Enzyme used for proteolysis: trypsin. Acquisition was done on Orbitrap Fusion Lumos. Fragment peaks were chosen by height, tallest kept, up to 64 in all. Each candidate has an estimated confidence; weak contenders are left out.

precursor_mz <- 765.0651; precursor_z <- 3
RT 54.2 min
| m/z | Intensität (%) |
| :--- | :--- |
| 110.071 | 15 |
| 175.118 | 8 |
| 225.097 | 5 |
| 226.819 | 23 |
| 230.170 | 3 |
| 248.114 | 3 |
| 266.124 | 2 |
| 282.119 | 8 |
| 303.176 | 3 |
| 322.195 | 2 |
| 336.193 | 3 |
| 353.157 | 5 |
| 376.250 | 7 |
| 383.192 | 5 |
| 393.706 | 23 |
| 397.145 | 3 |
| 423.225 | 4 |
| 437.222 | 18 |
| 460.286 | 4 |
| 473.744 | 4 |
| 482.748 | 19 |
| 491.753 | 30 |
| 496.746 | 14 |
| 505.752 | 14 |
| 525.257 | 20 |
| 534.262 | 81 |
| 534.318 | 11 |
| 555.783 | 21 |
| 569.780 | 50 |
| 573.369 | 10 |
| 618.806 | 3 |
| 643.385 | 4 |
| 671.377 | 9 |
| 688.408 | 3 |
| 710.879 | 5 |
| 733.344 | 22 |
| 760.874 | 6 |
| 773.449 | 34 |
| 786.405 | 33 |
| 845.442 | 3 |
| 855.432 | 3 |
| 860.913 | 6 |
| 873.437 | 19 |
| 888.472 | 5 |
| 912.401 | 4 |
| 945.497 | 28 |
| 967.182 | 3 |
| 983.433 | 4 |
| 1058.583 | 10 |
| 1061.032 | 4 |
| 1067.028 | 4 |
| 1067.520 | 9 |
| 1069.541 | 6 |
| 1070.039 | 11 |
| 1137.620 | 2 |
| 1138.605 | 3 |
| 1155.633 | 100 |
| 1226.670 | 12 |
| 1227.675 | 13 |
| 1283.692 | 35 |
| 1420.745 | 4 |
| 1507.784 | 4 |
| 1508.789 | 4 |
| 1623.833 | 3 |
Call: [TMTpro]-AGTHDSHGAPLGDAEIALTR
Probability: 99%
Could also be: -
PTMs: a TMTpro tag on the N-terminus | Calculated mass: 2292.1783 Da | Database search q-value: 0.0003 | Neutral mass: 2292.173 Da | Residues whose order the peaks leave open: G2-T3, A14-E15, A17-T19
Annotated peaks:
- 1155.633: y11
- 534.262: b8^2
- 569.780: b9^2
- 1283.692: y13
- 773.449: y7
- 786.405: b5
- 945.497: y9
- 393.706: b5^2
- 525.257: b8-H2O^2
- 873.437: b6
- 437.222: b6^2
- 110.071: imm(H)
- 496.746: b7-H2O^2
- 505.752: b7^2
- 1227.675: y12 M+1
- 1226.670: y12
- 534.318: b3
- 1058.583: y10
- 573.369: y5
- 1067.520: b8
- 671.377: b4
- 175.118: y1
- 282.119: SHG internal
- 376.250: b1
- 860.913: b15^2
- 760.874: b13^2
- 888.472: y8
- 383.192: PLGD internal
- 225.097: SH internal
- 710.879: y14^2
- 353.157: SHGA internal
- 460.286: y4
- 1508.789: y15 M+1
- 1507.784: y15
- 643.385: a4
- 1420.745: y14
- 336.193: b4^2
- 1138.605: y11-NH3
- 855.432: b6-H2O
- 845.442: a6
- 397.145: DSHG internal
- 266.124: HGA internal
- 1137.620: y11-H2O